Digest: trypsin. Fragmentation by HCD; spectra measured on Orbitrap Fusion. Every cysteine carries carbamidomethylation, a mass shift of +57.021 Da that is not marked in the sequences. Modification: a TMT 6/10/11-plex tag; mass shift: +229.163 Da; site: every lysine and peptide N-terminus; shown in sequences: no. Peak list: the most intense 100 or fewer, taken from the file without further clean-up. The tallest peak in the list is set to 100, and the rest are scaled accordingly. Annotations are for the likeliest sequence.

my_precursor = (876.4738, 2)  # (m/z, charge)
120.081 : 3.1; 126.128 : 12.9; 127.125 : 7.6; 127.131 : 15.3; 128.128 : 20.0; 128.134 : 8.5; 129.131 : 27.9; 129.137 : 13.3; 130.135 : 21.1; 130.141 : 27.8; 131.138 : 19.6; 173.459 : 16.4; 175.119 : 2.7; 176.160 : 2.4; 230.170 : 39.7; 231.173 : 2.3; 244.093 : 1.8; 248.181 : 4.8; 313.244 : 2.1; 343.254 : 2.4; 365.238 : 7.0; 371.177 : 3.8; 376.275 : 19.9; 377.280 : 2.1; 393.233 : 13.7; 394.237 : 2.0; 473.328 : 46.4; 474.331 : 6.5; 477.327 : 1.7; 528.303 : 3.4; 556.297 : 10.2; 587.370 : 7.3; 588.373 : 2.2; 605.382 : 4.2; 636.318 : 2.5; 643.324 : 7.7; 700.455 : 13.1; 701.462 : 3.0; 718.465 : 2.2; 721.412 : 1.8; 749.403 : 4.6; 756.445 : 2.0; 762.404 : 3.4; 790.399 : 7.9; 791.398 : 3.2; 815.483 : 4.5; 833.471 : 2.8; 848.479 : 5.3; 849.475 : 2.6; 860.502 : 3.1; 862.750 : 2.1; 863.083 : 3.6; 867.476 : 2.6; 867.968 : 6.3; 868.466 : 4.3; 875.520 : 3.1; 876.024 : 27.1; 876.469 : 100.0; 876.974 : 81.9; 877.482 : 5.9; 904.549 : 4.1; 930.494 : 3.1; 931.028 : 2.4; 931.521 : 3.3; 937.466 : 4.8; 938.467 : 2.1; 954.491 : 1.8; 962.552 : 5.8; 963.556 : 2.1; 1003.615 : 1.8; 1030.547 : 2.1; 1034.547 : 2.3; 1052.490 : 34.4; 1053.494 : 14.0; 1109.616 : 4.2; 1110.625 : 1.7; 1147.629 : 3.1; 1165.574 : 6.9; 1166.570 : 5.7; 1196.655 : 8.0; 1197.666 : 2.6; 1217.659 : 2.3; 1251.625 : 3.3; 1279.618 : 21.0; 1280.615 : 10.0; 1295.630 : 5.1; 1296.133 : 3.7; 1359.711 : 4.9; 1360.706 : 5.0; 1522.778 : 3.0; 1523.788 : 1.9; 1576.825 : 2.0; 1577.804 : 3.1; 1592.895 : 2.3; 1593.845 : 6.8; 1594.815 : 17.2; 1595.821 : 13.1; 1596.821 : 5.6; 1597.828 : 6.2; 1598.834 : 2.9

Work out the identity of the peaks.
376.275 (y1), 473.328 (y2), 587.370 (y3), 700.455 (y4), 815.483 (y5), 962.552 (y6), 1109.616 (y7), 1196.655 (y8), 1359.711 (y9), 393.233 (b1), 556.297 (b2), 643.324 (b3), 790.399 (b4), 937.466 (b5), 1052.490 (b6), 1165.574 (b7), 1279.618 (b8), 365.238 (a1), 528.303 (a2), 762.404 (a4), 1251.625 (a8), 867.476 (parent-H2O 2+), 867.968 (parent-NH3 2+), 876.469 (parent 2+), 120.081 (F immonium), 230.170 (cleaved tag), 126.128 (reporter ion), 127.125 (reporter ion), 127.131 (reporter ion), 128.128 (reporter ion), 128.134 (reporter ion), 129.131 (reporter ion), 129.137 (reporter ion), 130.135 (reporter ion), 130.141 (reporter ion), 131.138 (reporter ion), 231.173 (cleaved tag isotope), 377.280 (y1 isotope), 394.237 (b1 isotope), 474.331 (y2 isotope), 588.373 (y3 isotope), 701.462 (y4 isotope), 791.398 (b4 isotope), 868.466 (parent-NH3 2+ isotope), 876.974 (parent 2+ isotope), 877.482 (parent 2+ 2nd isotope), 938.467 (b5 isotope), 963.556 (y6 isotope), 1053.494 (b6 isotope), 1110.625 (y7 isotope), 1166.570 (b7 isotope), 1197.666 (y8 isotope), 1280.615 (b8 isotope), 1360.706 (y9 isotope)

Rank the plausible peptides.
YYSFFDLNPK
Certainty: high, 99%

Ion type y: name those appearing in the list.
y1, y2, y3, y4, y5, y6, y7, y8 and y9.